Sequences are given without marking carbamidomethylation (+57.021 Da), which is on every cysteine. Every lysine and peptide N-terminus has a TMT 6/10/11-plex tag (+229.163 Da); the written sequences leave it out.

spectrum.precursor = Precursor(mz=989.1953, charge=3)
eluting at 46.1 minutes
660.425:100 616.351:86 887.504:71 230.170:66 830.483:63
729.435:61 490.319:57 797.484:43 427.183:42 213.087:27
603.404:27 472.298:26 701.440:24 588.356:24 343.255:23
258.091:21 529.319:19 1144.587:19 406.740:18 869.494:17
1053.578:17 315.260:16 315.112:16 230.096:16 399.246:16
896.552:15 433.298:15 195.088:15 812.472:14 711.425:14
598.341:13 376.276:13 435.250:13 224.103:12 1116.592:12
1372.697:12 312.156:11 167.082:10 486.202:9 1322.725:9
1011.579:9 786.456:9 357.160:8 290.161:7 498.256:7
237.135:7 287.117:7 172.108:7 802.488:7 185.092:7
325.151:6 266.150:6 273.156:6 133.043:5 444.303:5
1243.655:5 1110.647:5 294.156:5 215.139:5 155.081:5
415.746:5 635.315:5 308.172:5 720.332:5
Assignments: y5 660.43, b4 616.35, b7 887.50, whole tag 230.17, b6 830.48, b5 729.44, y3 490.32, y6 797.48, int. PDVD 427.18, int. PD 213.09, y4 603.40, b2 472.30, a5 701.44, a4 588.36, b1 343.26, int. PC 258.09, b3 529.32, b9 1144.59, b7-18 869.49, a1 315.26, int. GPC 315.11, int. PC-28 230.10, y6^2 399.25, y7 896.55, y2 433.30, int. HG 195.09, b6-18 812.47, b5-18 711.43, b4-18 598.34, y1 376.28, a9 1116.59, b11 1372.70, int. PDV 312.16, int. PCVE 486.20, y11 1322.73, y8 1011.58, int. PCV 357.16, int. VH 237.14, a6 802.49, int. PD-28 185.09, C(cam) immonium 133.04, a2 444.30, b10 1243.66, y9 1110.65, int. VHG 294.16, int. IT 215.14, int. GP 155.08, int. HGL 308.17
Plausible peptides: {"IEGSITGPCVEIGTPDVDVHGLGGK": "99%"}
Mods: only the fixed ones
Molecular formula: C123[13C]8H215N31[15N]2O42S
Calculated monoisotopic mass: 2964.5632 Da
Bond coverage: 20 of 24
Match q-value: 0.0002
Measured neutral mass: 2964.564 Da
Residues the ladder does not order: P8-C9, I12-T14, P15-D16

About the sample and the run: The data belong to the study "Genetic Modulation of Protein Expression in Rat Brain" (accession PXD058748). Sample: Rattus norvegicus. Experimental condition: material: whole brain. The sample was digested using trypsin. Run on Orbitrap Fusion, fragmented with HCD.